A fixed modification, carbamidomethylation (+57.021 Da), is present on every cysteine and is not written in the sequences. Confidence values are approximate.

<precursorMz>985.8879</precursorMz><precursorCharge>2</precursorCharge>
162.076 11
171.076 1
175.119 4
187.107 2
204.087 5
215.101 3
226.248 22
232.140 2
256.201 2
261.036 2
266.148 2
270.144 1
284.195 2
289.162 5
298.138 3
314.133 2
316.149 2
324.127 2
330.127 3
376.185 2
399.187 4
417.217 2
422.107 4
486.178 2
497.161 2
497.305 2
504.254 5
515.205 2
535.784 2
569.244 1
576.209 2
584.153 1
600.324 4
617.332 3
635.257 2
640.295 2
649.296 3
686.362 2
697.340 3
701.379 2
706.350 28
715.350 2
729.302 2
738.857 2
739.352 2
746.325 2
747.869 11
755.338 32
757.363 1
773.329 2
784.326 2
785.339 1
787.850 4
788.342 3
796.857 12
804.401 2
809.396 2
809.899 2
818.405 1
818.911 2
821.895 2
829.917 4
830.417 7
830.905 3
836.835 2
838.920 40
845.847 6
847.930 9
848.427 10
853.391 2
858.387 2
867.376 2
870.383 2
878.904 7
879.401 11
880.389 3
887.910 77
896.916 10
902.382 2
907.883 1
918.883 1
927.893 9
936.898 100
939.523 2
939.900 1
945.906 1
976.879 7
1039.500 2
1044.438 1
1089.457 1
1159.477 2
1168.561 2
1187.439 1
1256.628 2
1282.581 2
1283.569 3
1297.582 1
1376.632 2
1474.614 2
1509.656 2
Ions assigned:
936.898  precursor-H3PO4 2+
755.338  y13 2+
706.350  y13-H3PO4 2+
796.857  y14-H3PO4 2+
976.879  precursor-H2O 2+
845.847  y14 2+
504.254  y5
289.162  y3
175.119  y1
617.332  y6
649.296  y11 2+
746.325  y13-H2O 2+
417.217  y4
836.835  y14-H2O 2+
232.140  y2
784.326  y7
853.391  y15-H3PO4 2+
1509.656  y13
902.382  y15 2+
535.784  y10-H3PO4 2+
640.295  y11-H2O 2+
576.209  b5-H3PO4
1168.561  y10
686.362  y7-H3PO4
1039.500  y9
1089.457  b9-H3PO4
1297.582  y11
1187.439  b9
Leading candidate: S(ph)LT(ph)PDEERVS(ph)LSQGGR
Estimated probability: 98%
Calculated monoisotopic mass: 1969.7585 Da
Mass error: +1.4 ppm
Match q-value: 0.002
Order not fixed by the main ion series: P4-D5, R8-V9

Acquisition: This sample is of Arabidopsis thaliana origin. Experimental condition: strain: Col-0; genotype: wild type; material: root; treatment: abscisic acid (ABA); dose: 50 µM; time: 0 min; extract: phosphopeptide enrichment (HAMMOC). Digestion protease: trypsin. Acquired on Q Exactive with HCD.